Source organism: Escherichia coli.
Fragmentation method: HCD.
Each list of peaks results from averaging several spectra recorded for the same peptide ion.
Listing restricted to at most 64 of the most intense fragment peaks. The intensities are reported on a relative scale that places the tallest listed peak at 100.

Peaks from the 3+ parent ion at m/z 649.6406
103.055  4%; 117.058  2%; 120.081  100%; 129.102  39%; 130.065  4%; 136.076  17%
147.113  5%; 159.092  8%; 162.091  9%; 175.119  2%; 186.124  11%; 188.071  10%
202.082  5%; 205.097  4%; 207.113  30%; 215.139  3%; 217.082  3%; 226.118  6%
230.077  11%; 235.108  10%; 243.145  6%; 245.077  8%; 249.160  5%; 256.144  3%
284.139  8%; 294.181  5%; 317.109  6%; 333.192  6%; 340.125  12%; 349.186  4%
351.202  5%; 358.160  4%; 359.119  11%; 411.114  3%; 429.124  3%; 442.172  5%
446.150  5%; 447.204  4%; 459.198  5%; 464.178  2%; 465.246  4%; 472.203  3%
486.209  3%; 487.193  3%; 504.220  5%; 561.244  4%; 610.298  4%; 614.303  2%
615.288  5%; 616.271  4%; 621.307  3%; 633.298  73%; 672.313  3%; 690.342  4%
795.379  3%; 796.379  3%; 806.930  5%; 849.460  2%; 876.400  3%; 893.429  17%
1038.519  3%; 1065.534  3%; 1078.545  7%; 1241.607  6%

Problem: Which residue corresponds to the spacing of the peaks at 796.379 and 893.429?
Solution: With a residue mass of 97.053, proline (P) matches the gap of 97.050.

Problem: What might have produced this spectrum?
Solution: FSNDELYGKPWYNKW
P(correct): 0.99

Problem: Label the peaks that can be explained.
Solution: 120.08 F immonium, 136.08 Y immonium, 159.09 W immonium, 186.12 internal-GK, 202.08 internal-SN, 205.10 y1, 207.11 a2, 217.08 internal-DE-CO, 230.08 internal-ND, 235.11 b2, 243.15 internal-NK, 245.08 internal-DE, 256.14 internal-PW-CO, 284.14 internal-PW, 317.11 internal-SND, 333.19 y2, 349.19 internal-YGK, 358.16 internal-DEL, 359.12 internal-NDE, 446.15 internal-SNDE, 447.20 internal-PWY, 464.18 b4, 472.20 internal-NDEL, 561.24 internal-PWYN, 610.30 y4, 621.31 y9^2+, 796.38 y5, 876.40 y6-NH3, 893.43 y6, 1078.55 y8, 1241.61 y9